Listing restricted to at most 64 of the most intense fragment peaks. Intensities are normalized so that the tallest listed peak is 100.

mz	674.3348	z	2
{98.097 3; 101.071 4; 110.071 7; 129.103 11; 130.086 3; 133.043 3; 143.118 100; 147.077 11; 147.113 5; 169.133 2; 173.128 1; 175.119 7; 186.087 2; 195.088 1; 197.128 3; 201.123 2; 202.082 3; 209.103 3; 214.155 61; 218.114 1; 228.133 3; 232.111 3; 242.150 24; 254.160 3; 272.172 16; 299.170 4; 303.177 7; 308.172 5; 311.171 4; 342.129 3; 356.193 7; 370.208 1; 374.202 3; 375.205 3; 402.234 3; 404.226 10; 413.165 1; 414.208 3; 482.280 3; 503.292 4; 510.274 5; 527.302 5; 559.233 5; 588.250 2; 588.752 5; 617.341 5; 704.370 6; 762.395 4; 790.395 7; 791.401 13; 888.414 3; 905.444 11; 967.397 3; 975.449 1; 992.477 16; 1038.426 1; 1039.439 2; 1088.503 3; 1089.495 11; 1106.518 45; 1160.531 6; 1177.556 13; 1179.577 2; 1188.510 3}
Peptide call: (+57.02)-LANSNSSNVTGAR, probability 75%
Precursor neutral mass: 1346.655 Da
Peak annotations: 143.118 [a1] | 173.128 [int VT-28] | 175.119 [y1] | 186.087 [int AN] | 201.123 [int VT] | 202.082 [int NS] | 214.155 [a2] | 242.150 [b2] | 303.177 [y3] | 356.193 [b3] | 404.226 [y4] | 503.292 [y5] | 617.341 [y6] | 704.370 [y7] | 791.401 [y8] | 888.414 [y9-17] | 905.444 [y9] | 975.449 [y10-17] | 992.477 [y10] | 1088.503 [y11-18] | 1089.495 [y11-17] | 1106.518 [y11] | 1160.531 [y12-17] | 1177.556 [y12]

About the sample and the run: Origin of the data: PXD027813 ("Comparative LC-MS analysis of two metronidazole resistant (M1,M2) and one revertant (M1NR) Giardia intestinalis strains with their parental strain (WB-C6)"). The material is from Giardia lamblia ATCC 50803. Conditions of this sample: material: trophozoite cells; medium: TYI-S-33; strain: WB-C6; genotype: parental, metronidazole sensitive. Enzyme: trypsin. Instrument: Q Exactive Plus; fragmentation: HCD.